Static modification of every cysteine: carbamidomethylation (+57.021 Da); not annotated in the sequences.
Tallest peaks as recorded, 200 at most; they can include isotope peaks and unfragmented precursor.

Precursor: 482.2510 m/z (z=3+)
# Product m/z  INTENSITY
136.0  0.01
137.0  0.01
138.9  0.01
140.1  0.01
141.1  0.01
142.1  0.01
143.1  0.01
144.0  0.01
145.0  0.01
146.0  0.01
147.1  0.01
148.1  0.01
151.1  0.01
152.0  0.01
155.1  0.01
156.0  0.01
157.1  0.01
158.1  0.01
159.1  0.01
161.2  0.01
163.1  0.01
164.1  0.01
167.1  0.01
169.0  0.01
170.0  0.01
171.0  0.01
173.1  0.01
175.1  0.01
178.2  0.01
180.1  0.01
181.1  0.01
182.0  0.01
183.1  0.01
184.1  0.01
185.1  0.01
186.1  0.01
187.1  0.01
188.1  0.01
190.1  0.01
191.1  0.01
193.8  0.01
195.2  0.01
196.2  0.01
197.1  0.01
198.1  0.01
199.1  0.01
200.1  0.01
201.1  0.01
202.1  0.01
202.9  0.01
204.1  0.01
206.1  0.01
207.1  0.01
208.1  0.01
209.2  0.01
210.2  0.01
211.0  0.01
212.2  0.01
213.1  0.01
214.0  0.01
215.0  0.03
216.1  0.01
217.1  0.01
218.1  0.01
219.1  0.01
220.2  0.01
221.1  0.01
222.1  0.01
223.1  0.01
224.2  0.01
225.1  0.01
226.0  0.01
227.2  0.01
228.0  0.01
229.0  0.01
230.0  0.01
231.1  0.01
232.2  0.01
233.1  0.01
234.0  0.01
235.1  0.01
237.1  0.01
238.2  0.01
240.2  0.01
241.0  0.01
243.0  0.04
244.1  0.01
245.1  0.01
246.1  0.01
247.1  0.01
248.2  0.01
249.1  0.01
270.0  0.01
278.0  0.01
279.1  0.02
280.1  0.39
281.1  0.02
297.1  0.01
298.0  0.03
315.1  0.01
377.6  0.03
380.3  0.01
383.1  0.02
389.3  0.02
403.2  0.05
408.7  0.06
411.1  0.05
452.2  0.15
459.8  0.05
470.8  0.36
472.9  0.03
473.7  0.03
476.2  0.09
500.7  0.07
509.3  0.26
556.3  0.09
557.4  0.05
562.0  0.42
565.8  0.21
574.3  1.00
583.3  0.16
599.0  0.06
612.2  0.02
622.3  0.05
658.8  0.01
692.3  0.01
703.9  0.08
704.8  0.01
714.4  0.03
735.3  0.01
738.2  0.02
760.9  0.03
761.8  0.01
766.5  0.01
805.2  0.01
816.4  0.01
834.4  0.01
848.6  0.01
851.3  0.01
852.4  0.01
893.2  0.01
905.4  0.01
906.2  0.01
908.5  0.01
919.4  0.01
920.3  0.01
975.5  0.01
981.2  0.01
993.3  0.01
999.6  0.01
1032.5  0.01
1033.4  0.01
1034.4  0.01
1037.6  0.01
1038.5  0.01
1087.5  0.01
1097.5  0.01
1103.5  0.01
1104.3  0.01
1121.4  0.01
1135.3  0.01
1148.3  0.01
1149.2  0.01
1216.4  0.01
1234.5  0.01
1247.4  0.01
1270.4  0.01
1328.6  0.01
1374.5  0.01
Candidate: QWLNSGHINDVR[+6.0201] (confidence 99%)
Error: -0.2 ppm | Share of listed intensity explained: 62% | Backbone bonds with an ion: 5 of 11 | Measured neutral mass: 1443.731 Da | Stretches of unproven order: Q1-W2, L3-N4, G6-H7, I8-D10, V11-R12
Matched peaks: y2 = 280.1, b2-NH3 = 298.0, y10^3+ = 377.6, b7-H2O^2+ = 403.2, y7^2+ = 408.7, b3-NH3 = 411.1, y8^2+ = 452.2, b8-H2O^2+ = 459.8, parent-H2O^3+ = 476.2, y4 or y9^2+ = 509.3, y10^2+ = 565.8, b10-H2O^2+ = 574.3, b10^2+ = 583.3, b5-NH3 = 612.2, y5 = 622.3

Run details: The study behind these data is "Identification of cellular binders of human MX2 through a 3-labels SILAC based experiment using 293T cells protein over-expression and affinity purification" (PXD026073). Biological source: Homo sapiens. Recorded for this sample: strain: 293T; material: cell lysate; extract: streptavidin affinity purification. For digestion, trypsin was used. Spectra from LTQ Orbitrap Velos. Low-resolution MS/MS; allow 0.5 m/z on fragment masses.